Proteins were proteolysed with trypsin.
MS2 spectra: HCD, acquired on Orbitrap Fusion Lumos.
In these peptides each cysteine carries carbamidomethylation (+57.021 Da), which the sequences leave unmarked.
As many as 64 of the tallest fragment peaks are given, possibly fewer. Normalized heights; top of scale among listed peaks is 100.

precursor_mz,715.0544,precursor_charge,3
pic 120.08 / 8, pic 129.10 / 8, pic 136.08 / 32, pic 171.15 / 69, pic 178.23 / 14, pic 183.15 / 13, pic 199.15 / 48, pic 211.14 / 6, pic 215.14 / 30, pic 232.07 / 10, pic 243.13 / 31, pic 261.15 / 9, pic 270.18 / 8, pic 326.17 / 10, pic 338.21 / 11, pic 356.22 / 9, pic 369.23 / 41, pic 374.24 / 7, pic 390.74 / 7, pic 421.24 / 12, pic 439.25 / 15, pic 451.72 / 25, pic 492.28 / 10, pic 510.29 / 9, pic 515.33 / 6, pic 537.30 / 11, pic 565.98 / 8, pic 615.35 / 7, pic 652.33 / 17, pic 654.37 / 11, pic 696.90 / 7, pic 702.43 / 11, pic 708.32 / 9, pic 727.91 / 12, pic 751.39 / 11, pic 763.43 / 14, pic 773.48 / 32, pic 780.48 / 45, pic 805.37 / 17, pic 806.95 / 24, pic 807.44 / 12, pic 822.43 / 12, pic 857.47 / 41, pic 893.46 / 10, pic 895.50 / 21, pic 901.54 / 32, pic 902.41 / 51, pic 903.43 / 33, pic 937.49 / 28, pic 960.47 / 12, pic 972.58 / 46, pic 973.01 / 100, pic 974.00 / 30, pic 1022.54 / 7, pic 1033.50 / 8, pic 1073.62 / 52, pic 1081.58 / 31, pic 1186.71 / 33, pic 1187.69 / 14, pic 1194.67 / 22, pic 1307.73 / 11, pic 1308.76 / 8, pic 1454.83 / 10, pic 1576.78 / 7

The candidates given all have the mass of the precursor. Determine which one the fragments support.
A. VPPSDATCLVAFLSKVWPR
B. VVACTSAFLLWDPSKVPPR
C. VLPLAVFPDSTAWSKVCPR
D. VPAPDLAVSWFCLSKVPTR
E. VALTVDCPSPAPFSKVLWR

Choose B, VVACTSAFLLWDPSKVPPR.

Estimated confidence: secure
Identified fragments:
973.01	y(17)++
171.15	a(2)
199.15	b(2)
780.48	y(7)
857.47	y(15)++
369.23	y(3)
1081.58	y(9)
937.49	y(16)++
806.95	y(14)++
1194.67	y(10)
895.50	y(8)
439.25	y(8)-H2O++
763.43	y(13)++
727.91	y(12)++
1307.73	y(11)
654.37	y(11)++
1454.83	y(12)
232.07	int AC
120.08	imm(F)
270.18	b(3)
390.74	y(7)++
1022.54	y(18)++
Likely interfering peptide: EILTAQALELSLK, 2+, precursor 714.92. Ions: b(2) 243.13, b(3) 356.22, y(7) 773.48, y(8) 901.54, y(9) 972.58, y(10) 1073.62, y(11) 1186.71